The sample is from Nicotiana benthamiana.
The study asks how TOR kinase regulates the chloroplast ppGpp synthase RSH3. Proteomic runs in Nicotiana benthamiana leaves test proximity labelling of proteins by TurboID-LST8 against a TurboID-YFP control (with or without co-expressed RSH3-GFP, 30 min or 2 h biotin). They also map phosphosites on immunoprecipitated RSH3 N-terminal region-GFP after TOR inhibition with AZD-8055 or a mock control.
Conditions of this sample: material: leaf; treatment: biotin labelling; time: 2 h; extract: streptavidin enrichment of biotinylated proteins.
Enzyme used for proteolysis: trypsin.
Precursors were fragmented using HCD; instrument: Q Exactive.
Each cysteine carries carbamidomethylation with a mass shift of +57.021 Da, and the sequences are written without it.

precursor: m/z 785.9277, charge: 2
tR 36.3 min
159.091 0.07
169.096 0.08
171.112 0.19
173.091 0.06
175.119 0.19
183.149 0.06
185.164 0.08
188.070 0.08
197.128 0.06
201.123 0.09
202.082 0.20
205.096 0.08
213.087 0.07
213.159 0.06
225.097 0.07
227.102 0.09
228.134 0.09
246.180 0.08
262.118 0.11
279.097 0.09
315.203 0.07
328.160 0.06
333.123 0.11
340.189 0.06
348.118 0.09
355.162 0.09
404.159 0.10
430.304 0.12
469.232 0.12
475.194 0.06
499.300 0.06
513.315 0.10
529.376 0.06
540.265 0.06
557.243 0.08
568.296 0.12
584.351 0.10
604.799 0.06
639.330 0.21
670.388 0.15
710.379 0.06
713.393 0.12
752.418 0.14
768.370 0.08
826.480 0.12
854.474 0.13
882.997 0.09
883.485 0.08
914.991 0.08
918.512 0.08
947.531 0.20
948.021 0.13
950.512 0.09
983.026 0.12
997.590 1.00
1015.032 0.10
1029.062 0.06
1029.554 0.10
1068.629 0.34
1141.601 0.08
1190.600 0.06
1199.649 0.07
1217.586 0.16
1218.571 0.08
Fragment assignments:
m/z 171.112: b2
m/z 246.180: y2
m/z 333.123: int. SNM
m/z 340.189: int. PEL
m/z 355.162: b4-NH3
m/z 404.159: int. ASNM
m/z 430.304: y4
m/z 469.232: int. PELE
m/z 499.300: y9²⁺
m/z 529.376: y5
m/z 557.243: b6-NH3
m/z 568.296: int. PELEV
m/z 639.330: int. PELEVA
m/z 997.590: y9
m/z 1068.629: y10
m/z 1199.649: y11
ID: VASNMAPELEVAIVK, 99%
Molecular formula: C69H119N17O22S | Theoretical neutral mass: 1569.8436 Da | Matched intensity: 38% | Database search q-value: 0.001